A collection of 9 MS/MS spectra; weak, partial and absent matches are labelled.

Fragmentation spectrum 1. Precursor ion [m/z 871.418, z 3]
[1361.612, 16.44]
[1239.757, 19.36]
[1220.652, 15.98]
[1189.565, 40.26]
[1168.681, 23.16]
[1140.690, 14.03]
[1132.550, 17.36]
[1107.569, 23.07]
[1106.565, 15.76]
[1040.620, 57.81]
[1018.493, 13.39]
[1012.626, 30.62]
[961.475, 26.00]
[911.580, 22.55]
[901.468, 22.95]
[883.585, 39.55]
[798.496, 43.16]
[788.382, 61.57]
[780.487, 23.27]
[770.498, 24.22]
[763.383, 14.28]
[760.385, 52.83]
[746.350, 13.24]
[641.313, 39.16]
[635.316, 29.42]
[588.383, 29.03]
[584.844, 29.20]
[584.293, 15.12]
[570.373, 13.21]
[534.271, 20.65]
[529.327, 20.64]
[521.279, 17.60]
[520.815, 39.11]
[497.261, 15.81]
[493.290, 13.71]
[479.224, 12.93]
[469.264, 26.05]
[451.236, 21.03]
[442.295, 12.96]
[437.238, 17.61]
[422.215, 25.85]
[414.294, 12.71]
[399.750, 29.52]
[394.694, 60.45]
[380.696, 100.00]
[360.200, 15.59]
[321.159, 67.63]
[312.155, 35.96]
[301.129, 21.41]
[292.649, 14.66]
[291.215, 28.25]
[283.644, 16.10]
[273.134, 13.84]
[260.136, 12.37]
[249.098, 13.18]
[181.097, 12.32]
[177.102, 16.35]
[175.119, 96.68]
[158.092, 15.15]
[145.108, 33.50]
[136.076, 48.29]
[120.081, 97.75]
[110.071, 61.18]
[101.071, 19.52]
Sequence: [+144.1021]-IRPISSIEQVQSYMEHYC[+57.0215]NN
ID confidence: low, 55%
Could also be: none in contention
Peak assignments: b_2 +[+144.1021]-IR (414.294); b_6 (798.496); b_6(2+) (399.750); b_7 +I (911.580); b_8 +E (1040.620); b_8(2+) (520.815); b_9 +Q (1168.681); b_9(2+) (584.844); b_6-18 (780.487); a_6 (770.498); a_7 (883.585); a_8 (1012.626); a_9 (1140.690); imm. Q (101.071); imm. H (110.071); imm. Y (136.076); intact tag (145.108)

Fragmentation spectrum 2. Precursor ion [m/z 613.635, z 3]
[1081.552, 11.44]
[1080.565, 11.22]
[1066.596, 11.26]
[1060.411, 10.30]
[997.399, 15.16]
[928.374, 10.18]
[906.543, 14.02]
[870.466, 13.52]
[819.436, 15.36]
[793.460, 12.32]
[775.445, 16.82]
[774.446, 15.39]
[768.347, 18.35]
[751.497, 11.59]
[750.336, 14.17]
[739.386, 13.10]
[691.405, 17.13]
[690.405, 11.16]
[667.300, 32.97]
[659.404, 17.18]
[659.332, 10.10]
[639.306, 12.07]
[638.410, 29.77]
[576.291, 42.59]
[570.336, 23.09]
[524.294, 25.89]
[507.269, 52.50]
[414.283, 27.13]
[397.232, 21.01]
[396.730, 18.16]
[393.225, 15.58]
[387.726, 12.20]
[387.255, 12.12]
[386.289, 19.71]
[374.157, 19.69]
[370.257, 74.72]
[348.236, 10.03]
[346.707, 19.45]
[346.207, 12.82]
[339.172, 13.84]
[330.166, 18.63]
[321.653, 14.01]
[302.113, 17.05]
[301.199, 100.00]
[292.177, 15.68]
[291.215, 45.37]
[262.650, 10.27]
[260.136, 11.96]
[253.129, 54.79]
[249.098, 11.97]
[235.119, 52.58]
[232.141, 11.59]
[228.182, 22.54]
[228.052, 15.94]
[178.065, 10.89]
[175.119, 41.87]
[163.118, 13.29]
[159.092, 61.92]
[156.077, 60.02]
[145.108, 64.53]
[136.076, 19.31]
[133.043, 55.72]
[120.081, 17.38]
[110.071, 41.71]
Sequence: [+144.1021]-FTNC[+57.0215]TC[+57.0215]C[+57.0215]IIK[+144.1021]PH
ID confidence: high, 99%
Could also be: none in contention
Mods: an iTRAQ 4-plex tag on the N-terminus, carbamidomethylation on C4, carbamidomethylation on C6, carbamidomethylation on C7 and an iTRAQ 4-plex tag on K10; Bonds covered: 10 of 11; Species: Mus musculus; Residues the ladder does not order: I9-K10
Peak assignments: y_1 +H (156.077); y_2 +P (253.129); y_4 +IK[+144.1021] (638.410); y_5 +I (751.497); b_1 +[+144.1021]-F (292.177); b_2 +T (393.225); b_3 +N (507.269); b_4 +C[+57.0215] (667.300); b_5 +T (768.347); b_6 +C[+57.0215] (928.374); y_2-18 (235.119); b_5-18 (750.336); a_4 (639.306); C[+57.0215]IIK[+144.1021] internal (659.404); imm. H (110.071); imm. F (120.081); imm. C(cam) (133.043); intact tag (145.108)

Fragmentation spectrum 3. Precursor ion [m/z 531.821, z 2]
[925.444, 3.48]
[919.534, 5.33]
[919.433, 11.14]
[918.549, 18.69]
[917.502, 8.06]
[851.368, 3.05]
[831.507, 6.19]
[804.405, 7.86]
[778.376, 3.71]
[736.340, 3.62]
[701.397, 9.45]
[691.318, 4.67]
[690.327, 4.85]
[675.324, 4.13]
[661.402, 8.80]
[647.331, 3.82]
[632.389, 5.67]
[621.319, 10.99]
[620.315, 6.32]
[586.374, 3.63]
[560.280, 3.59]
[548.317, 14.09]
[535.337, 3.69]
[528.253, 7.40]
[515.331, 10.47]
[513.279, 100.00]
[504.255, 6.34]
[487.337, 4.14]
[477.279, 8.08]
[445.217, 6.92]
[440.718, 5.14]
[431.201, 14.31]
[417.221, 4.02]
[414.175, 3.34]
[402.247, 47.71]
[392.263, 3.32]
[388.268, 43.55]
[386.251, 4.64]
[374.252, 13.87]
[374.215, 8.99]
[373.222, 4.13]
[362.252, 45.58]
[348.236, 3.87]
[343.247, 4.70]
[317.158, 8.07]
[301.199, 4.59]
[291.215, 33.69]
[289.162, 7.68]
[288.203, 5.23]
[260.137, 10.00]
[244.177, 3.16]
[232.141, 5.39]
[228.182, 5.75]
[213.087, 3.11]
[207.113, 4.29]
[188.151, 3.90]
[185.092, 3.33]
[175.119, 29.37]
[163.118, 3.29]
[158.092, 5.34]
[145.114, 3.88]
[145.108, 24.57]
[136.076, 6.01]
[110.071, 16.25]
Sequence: [+144.1021]-SGLIADAK[+144.1021]
ID confidence: high, 99%
Could also be: none in contention
Mods: an iTRAQ 4-plex tag on the N-terminus and an iTRAQ 4-plex tag on K8; Bonds covered: 7 of 7; Species: Mus musculus; Residues the ladder does not order: none
Peak assignments: y_1 +K[+144.1021] (291.215); y_2 +A (362.252); y_3 +D (477.279); y_4 +A (548.317); y_5 +I (661.402); y_7 +GL (831.507); b_1 +[+144.1021]-S (232.141); b_2 +G (289.162); b_3 +L (402.247); b_4 +I (515.331); b_5 +A (586.374); b_6 +D (701.397); a_3 (374.252); a_4 (487.337); intact tag (145.108)

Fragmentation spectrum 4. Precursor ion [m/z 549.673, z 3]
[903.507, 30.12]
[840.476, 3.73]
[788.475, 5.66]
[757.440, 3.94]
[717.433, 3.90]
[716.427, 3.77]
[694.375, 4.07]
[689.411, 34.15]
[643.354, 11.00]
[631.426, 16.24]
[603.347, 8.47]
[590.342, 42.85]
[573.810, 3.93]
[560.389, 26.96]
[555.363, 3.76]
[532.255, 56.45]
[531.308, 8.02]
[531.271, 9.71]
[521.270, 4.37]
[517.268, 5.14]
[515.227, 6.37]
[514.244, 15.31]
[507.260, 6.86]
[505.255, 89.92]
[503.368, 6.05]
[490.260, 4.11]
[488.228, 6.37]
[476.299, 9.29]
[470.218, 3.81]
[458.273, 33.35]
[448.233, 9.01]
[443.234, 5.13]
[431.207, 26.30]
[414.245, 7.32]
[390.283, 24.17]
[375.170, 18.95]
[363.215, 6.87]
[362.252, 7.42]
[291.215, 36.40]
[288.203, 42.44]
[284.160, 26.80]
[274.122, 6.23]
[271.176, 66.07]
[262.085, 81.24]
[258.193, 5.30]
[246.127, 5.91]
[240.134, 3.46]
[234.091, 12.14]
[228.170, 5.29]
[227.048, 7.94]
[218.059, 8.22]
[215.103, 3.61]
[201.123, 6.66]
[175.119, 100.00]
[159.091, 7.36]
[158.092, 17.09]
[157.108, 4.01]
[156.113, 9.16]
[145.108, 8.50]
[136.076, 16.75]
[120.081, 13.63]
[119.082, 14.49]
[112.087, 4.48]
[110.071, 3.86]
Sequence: [+144.1021]-AFLNVVDIAGLVK[+144.1021]
ID confidence: high, 99%
Could also be: none in contention
Mods: an iTRAQ 4-plex tag on the N-terminus and an iTRAQ 4-plex tag on K13; Bonds covered: 11 of 12; Species: Mus musculus; Residues the ladder does not order: A1-F2
Peak assignments: y_1 +K[+144.1021] (291.215); y_2 +V (390.283); y_3 +L (503.368); y_4 +G (560.389); y_5 +A (631.426); b_2 +[+144.1021]-AF (363.215); b_3 +L (476.299); b_4 +N (590.342); b_5 +V (689.411); b_6 +V (788.475); b_7 +D (903.507); imm. F (120.081); intact tag (145.108)

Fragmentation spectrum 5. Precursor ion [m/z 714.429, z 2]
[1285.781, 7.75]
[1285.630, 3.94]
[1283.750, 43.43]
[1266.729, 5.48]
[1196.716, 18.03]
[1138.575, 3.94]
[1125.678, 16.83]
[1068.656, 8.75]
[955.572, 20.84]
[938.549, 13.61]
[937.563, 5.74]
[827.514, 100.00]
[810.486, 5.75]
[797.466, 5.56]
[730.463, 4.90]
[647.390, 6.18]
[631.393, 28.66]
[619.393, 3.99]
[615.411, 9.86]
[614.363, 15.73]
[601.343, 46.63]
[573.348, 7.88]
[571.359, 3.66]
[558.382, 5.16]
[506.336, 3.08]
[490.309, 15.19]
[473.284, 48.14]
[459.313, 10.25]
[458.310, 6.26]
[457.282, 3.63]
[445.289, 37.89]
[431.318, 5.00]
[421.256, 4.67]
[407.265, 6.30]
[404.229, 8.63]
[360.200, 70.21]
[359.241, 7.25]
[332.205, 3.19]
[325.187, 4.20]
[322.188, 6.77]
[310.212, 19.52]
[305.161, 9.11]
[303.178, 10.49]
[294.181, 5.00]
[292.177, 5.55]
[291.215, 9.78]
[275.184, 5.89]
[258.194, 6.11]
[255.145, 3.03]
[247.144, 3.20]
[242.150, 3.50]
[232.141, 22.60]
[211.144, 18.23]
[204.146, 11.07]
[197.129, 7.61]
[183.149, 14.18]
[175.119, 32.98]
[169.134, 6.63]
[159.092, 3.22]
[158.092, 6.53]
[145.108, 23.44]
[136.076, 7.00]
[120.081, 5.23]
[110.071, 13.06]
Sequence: [+144.1021]-SAGLQPVPIVFR
ID confidence: high, 99%
Could also be: none in contention
Mods: an iTRAQ 4-plex tag on the N-terminus; Bonds covered: 10 of 11; Species: Mus musculus; Residues the ladder does not order: P8-I9
Peak assignments: y_1 +R (175.119); y_2 +F (322.188); y_3 +V (421.256); y_5 +PI (631.393); y_6 +V (730.463); y_7 +P (827.514); y_8 +Q (955.572); y_9 +L (1068.656); y_10 +G (1125.678); y_11 +A (1196.716); b_1 +[+144.1021]-S (232.141); b_2 +A (303.178); b_3 +G (360.200); b_4 +L (473.284); b_5 +Q (601.343); b_7 +PV (797.466); y_1-17 (158.092); y_2-17 (305.161); y_3-17 (404.229); y_5-17 (614.363); y_7-17 (810.486); y_8-17 (938.549); a_1 (204.146); a_2 (275.184); a_3 (332.205); a_4 (445.289); a_5 (573.348); PV-28 internal (169.134); PI-28 internal (183.149); PV internal (197.129); PI internal (211.144); LQ internal (242.150); VF internal (247.144); PVP internal (294.181); VPI internal (310.212); QPV internal (325.187); PVPI internal (407.265); PIVF internal (457.282); PVPIV internal (506.336); imm. F (120.081); intact tag (145.108)

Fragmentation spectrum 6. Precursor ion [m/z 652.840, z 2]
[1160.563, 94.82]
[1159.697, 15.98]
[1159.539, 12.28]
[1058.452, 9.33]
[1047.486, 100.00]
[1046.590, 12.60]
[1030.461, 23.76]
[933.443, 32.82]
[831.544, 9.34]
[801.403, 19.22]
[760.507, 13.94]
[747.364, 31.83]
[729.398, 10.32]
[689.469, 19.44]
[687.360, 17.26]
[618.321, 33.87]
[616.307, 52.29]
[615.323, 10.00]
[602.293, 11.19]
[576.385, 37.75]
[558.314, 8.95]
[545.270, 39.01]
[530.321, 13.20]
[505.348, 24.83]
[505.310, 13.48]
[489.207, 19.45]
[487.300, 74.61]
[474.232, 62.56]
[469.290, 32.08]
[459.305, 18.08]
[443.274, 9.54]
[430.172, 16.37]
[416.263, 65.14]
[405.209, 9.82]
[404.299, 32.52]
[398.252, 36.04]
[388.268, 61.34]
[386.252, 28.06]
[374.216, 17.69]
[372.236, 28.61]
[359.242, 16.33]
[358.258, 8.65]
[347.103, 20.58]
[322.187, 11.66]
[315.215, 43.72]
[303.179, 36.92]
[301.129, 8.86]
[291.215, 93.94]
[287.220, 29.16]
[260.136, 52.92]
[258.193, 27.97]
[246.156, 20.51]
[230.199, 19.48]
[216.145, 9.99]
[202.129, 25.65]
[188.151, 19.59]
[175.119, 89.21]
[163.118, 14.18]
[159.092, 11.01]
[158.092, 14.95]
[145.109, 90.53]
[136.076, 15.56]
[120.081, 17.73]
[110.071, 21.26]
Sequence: [+144.1021]-INWENVTER
ID confidence: high, 99%
Could also be: none in contention
Mods: an iTRAQ 4-plex tag on the N-terminus; Bonds covered: 7 of 8; Species: Mus musculus; Residues the ladder does not order: T7-E8
Peak assignments: y_1 +R (175.119); y_3 +TE (405.209); y_5 +NV (618.321); y_6 +E (747.364); y_7 +W (933.443); y_8 +N (1047.486); b_1 +[+144.1021]-I (258.193); b_2 +N (372.236); b_3 +W (558.314); b_4 +E (687.360); b_5 +N (801.403); y_1-17 (158.092); y_8-17 (1030.461); a_1 (230.199); a_3 (530.321); NWE internal (430.172); imm. W (159.092); intact tag (145.109)

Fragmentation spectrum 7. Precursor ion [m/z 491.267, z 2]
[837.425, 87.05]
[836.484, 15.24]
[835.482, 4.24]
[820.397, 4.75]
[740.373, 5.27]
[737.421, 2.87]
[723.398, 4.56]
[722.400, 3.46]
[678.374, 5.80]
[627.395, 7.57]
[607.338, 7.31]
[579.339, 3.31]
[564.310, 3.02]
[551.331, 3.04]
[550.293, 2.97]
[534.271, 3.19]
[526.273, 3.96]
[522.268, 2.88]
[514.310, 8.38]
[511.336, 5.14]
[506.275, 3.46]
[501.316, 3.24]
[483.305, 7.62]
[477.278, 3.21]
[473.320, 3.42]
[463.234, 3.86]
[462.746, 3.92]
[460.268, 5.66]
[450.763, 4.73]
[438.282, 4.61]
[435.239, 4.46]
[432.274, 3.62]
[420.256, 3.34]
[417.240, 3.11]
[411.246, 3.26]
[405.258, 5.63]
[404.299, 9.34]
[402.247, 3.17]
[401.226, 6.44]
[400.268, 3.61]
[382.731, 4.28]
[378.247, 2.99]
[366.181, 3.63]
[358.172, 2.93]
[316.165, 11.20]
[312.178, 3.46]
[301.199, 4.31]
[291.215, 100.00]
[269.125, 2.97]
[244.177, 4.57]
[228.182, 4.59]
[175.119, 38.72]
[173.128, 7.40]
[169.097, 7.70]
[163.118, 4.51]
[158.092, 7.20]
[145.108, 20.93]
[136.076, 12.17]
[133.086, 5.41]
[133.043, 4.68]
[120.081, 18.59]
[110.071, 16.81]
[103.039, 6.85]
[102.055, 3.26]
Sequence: [+144.1021]-PAFFAER
ID confidence: fairly high, 95%
Could also be: none in contention
Mods: an iTRAQ 4-plex tag on the N-terminus; Bonds covered: 5 of 6; Residues the ladder does not order: A2-F3
Peak assignments: y_1 +R (175.119); y_4 +FAE (522.268); y_6 +AF (740.373); b_3 +[+144.1021]-PAF (460.268); b_4 +F (607.338); b_5 +A (678.374); y_1-17 (158.092); y_3-17 (358.172); a_3 (432.274); a_4 (579.339); imm. E (102.055); imm. F (120.081); intact tag (145.108)

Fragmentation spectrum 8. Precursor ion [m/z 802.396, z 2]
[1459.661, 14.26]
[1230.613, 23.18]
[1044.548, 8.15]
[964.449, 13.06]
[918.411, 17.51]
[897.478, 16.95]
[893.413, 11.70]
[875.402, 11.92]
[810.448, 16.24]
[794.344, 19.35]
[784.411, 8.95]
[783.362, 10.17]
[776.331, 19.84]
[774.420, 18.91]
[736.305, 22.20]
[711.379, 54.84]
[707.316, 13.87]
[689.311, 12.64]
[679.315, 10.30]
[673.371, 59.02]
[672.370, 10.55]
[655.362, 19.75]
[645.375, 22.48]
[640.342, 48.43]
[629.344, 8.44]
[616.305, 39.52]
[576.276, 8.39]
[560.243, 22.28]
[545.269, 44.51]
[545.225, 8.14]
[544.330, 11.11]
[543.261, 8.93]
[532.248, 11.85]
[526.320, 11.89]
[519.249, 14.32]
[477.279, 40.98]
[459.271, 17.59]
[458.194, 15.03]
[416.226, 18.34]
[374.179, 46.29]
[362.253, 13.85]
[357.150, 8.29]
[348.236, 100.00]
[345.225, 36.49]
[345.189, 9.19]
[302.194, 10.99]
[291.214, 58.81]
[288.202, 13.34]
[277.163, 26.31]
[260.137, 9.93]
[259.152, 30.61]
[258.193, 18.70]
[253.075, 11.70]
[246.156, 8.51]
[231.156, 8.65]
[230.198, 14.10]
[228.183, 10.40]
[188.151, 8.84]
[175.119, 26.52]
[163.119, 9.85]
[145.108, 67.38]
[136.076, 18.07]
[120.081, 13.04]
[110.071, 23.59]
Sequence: [+144.1021]-NN[+0.9840]GEFSVAYEGK[+144.1021]
ID confidence: fairly high, 90%
Could also be: [+144.1021]-N[+0.9840]NGEFSVAYEGK[+144.1021] [very low, 10%]
The doubt is over which residue is modified.
Mods: an iTRAQ 4-plex tag on the N-terminus, deamidation on N2 and an iTRAQ 4-plex tag on K12; Bonds covered: 10 of 11; Species: Mus musculus; Residues the ladder does not order: G3-E4
Peak assignments under the best match: y_1 +K[+144.1021] (291.214); y_2 +G (348.236); y_3 +E (477.279); y_4 +Y (640.342); y_5 +A (711.379); y_6 +V (810.448); y_7 +S (897.478); y_8 +F (1044.548); y_10 +GE (1230.613); b_1 +[+144.1021]-N (259.152); b_2 +N[+0.9840] (374.179); b_4 +GE (560.243); b_5 +F (707.316); b_6 +S (794.344); b_7 +V (893.413); b_8 +A (964.449); y_3-18 (459.271); b_2-17 (357.150); b_6-18 (776.331); b_7-18 (875.402); a_1 (231.156); a_4 (532.248); a_5 (679.315); imm. F (120.081); imm. Y (136.076); intact tag (145.108)

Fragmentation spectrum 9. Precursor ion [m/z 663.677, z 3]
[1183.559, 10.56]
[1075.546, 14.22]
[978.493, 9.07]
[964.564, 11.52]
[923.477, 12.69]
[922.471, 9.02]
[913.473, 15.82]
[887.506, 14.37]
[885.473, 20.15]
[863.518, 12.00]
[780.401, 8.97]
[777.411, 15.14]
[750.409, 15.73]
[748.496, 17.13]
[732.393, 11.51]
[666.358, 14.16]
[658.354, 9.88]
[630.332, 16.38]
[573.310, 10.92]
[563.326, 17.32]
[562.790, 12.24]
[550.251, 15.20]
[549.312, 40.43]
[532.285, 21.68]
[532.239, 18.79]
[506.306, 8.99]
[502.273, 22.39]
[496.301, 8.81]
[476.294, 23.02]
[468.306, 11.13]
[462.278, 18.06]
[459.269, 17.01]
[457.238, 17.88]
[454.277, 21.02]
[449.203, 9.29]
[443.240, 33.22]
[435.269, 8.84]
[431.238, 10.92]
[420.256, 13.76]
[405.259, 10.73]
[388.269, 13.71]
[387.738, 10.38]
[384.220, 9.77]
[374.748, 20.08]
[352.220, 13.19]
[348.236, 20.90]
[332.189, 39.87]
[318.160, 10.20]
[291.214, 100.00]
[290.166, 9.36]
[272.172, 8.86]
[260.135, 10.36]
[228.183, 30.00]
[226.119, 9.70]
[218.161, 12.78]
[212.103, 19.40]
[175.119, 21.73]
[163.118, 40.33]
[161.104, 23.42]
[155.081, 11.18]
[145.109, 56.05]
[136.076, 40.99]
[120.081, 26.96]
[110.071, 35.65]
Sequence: [+144.1021]-MK[+144.1021]DSYPGGSIDSGNK[+144.1021] via the M+1 peak
ID confidence: high, 99%
Could also be: none in contention
Mods: an iTRAQ 4-plex tag on the N-terminus, an iTRAQ 4-plex tag on K2 and an iTRAQ 4-plex tag on K15; Bonds covered: 10 of 14; Species: Mus musculus; Residues the ladder does not order: M1-D3, I10-D11
Peak assignments: y_1 +K[+144.1021] (291.214); y_2 +N (405.259); y_3 +G (462.278); y_4 +S (549.312); y_6 +ID (777.411); y_9 +GGS (978.493); y_10 +P (1075.546); b_3(2+) +[+144.1021]-MK[+144.1021]D (332.189); b_4 +S (750.409); b_5 +Y (913.473); b_5(2+) (457.238); b_8(2+) +PGG (562.790); y_4-17 (532.285); b_4-18 (732.393); a_5 (885.473); PGG internal (212.103); imm. Y (136.076); intact tag (145.109)

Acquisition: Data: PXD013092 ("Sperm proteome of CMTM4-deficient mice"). The sample originates from Mus musculus. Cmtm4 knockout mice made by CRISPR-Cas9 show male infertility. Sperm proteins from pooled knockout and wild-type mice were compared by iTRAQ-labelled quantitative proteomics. Experimental condition: material: sperm; itraq mix: Cmtm4 knockout and wild type. Proteins were proteolysed with trypsin. The instrument used was Q Exactive.